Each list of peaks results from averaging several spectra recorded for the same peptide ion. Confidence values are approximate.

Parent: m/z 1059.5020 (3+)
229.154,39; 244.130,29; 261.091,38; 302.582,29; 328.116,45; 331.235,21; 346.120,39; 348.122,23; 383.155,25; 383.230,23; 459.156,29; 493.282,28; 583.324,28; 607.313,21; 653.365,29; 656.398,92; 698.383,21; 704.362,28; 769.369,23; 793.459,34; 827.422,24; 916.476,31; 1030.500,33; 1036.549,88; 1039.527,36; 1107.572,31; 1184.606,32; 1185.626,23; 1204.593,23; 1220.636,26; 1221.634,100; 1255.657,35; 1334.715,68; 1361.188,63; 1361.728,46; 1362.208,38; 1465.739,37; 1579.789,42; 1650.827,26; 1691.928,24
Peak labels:
328.116 → b3
331.235 → y3
656.398 → y6
793.459 → y7
1030.500 → y18++
1036.549 → y9
1107.572 → y10
1204.593 → y11-NH3
1221.634 → y11
1334.715 → y12
1465.739 → y13
1579.789 → y14
1650.827 → y15
Peptide candidates:
#1 E[Glu->pyro-Glu]SEM[Oxidation]ESLSLLFDFANMINANEHPIDALK 90%
PTMs: cyclisation to pyroglutamate on E1 and oxidation on M4; Chemical formula: C139H214N34O47S2; Explained intensity: 43%; Cleavages seen: 12 of 27; From protein: Uncharacterized protein YihM (yihM, P32134); Location: 167-194; Species: Escherichia coli; Residues the ladder does not order: E1-E3, M4-L10, F11-F13, N20-E21, P23-D25, A26-K28

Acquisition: This one is from Escherichia coli. The spectra were recorded with HCD fragmentation.